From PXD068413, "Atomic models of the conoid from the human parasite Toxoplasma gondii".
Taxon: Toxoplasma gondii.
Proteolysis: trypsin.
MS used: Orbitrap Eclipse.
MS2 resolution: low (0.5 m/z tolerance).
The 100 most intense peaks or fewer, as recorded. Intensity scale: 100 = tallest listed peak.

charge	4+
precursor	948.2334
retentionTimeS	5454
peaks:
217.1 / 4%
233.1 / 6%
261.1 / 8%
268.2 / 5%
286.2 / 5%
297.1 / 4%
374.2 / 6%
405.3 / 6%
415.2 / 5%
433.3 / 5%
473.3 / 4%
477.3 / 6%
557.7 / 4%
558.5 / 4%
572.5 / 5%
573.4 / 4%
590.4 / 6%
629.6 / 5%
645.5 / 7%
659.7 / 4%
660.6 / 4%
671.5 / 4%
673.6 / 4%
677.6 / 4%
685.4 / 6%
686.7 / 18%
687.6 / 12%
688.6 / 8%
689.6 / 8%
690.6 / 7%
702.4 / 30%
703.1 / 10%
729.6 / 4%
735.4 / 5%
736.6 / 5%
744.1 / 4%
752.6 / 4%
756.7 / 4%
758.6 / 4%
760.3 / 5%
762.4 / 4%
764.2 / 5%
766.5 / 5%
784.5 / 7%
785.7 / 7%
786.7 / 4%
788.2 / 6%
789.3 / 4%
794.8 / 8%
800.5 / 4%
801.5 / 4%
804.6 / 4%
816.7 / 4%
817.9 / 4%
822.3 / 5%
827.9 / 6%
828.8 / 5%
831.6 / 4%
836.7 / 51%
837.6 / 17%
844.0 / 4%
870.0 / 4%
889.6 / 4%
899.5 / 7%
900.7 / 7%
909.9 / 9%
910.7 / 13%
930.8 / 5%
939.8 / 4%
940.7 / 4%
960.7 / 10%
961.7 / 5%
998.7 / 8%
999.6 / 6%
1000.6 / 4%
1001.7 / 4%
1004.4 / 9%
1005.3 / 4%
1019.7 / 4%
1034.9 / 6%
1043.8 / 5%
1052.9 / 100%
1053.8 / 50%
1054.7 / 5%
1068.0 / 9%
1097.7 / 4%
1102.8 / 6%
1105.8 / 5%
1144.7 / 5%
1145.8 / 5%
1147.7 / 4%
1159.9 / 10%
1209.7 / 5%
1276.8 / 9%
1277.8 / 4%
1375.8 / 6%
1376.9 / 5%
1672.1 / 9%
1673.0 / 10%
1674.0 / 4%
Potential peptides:
- DTPYIVVDKLTQVDVPSTFPAQVEEEEDLKASAR, probability 99%
Precursor error: +1.3 ppm
Share of listed intensity explained: 39%
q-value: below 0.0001
Neutral mass: 3788.904 Da
Stretches of unproven order: D1-T2, P3-Y4, V7-V13, T18-F19, P20-Q22, E27-D28, L29-R34
Assigned peaks: 645.5 [y6] | 889.6 [y8] | 1147.7 [y10] | 1276.8 [y11] | 1375.8 [y12] | 1672.1 [y15] | 836.7 [y15(2+)] | 960.7 [y17(2+)] | 1004.4 [y18(2+)] | 1052.9 [y19(2+)] | 702.4 [y19(3+)] | 1159.9 [y21(2+)] | 1068.0 [y29(3+)] | 217.1 [b2] | 477.3 [b4] | 590.4 [b5] | 689.6 [b6] | 794.8 [b14(2+)] | 671.5 [b6-18] | 1277.8 [y11+i] | 1376.9 [y12+i] | 1673.0 [y15+i]